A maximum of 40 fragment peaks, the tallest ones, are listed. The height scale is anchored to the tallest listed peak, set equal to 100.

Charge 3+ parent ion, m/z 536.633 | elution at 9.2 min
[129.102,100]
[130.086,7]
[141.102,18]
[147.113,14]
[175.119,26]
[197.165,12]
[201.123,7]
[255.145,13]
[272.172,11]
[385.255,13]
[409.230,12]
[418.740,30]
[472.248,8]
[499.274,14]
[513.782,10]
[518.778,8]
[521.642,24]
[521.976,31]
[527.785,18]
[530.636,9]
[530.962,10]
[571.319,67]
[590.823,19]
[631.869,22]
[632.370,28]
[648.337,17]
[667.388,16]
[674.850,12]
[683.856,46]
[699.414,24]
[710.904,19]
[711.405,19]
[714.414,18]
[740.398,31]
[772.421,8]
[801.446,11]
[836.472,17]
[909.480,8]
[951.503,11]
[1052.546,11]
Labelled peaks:
  175.119 y1
  272.172 y2
  385.255 y3
  571.319 y5
  699.414 y6
  836.472 y7
  418.740 y7^2+
  951.503 y8
  1052.546 y9
  590.823 y10^2+
  648.337 y11^2+
  683.856 y12^2+
  740.398 y13^2+
  772.421 b7
  909.480 b8
  255.145 y2-17
  674.850 y12-18^2+
  530.962 precursor-17^3+
First choice: KLADKTDHKGELPR (confidence 0.99)
Modifications: none
Intensity explained: 47%
Bond coverage: 12 of 13
Source protein: RWD domain-containing protein 4 (RWDD4, Q6NW29)
Location: 155-168
Organism: Homo sapiens
Neutral mass: 1606.877 Da
Order not shown by the fragments: G10-E11

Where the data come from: Biological source: Homo sapiens. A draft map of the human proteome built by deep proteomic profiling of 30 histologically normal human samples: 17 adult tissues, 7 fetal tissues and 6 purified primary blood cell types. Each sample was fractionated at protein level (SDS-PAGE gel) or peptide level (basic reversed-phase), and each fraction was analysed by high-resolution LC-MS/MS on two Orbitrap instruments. Sample details: clinical group: histologically normal; time: adult; material: natural killer cells; extract: basic reversed-phase peptide fractionation; method: basic reversed-phase fractionation, LTQ Orbitrap Elite; fraction: 15. For digestion, trypsin was used. The peptide ions were fragmented by HCD.